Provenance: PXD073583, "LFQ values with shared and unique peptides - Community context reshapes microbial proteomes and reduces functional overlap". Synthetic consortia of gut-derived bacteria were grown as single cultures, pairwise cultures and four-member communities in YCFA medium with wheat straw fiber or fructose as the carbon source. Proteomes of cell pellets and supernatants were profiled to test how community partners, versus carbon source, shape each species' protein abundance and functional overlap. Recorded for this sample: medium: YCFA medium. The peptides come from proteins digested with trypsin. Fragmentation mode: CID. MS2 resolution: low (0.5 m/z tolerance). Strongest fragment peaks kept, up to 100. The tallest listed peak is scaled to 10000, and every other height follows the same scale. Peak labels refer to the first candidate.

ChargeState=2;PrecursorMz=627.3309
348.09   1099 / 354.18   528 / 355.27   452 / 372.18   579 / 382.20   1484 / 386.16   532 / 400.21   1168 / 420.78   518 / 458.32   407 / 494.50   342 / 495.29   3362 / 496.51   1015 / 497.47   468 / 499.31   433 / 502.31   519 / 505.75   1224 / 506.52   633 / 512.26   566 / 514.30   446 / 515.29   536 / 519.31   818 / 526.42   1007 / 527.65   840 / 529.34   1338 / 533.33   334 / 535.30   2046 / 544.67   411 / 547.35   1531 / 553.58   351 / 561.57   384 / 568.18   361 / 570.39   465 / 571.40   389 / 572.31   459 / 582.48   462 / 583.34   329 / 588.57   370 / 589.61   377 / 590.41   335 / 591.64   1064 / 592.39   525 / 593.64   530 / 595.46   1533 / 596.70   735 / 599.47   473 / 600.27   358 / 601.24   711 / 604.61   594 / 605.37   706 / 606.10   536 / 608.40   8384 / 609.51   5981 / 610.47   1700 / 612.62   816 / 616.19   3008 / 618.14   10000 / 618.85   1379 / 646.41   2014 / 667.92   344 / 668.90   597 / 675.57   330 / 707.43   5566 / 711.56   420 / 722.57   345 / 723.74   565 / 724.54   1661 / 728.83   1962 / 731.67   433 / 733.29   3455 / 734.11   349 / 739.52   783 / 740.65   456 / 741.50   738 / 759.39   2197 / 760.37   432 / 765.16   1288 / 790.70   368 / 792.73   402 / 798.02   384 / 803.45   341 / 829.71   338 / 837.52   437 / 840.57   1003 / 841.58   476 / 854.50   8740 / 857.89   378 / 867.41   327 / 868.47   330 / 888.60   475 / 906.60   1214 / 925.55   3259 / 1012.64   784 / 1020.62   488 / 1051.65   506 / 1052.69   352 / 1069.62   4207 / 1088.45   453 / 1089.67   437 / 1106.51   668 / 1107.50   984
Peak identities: 495.29 [y4]; 608.40 [y5 +I]; 707.43 [y6 +V]; 854.50 [y7 +F]; 925.55 [y8 +A]; 1012.64 [y9 +S]; 1069.62 [y10 +G]; 535.30 [y10^2]; 400.21 [b5]; 547.35 [b6 +F]; 646.41 [b7 +V]; 759.39 [b8 +I]; 906.60 [b9 +M[Oxidation]]; 1020.62 [b10 +N]; 1107.50 [b11 +S]; 837.52 [y7-17]; 1051.65 [y10-18]; 526.42 [y10-18^2]; 382.20 [b5-18]; 529.34 [b6-18]; 741.50 [b8-18]; 888.60 [b9-18]; 519.31 [a6]; 618.14 [prec-18^2]; 760.37 [b8 isotope]; 1052.69 [y10-18 isotope]
First choice: ALGSAFVIM[Oxidation]NSK (0.99)
PTMs: oxidation on M9
Monoisotopic mass: 1252.6486 Da
Mass error: -1.0 ppm
Explained intensity: 53%
Backbone bonds with an ion: 10 of 11
Protein: Acetyl-CoA carboxylase, carboxyltransferase component (SAMN02745229_02303, A0A1M5ZIK5)
Measured neutral mass: 1252.647 Da
Residues the ladder does not order: A1-L2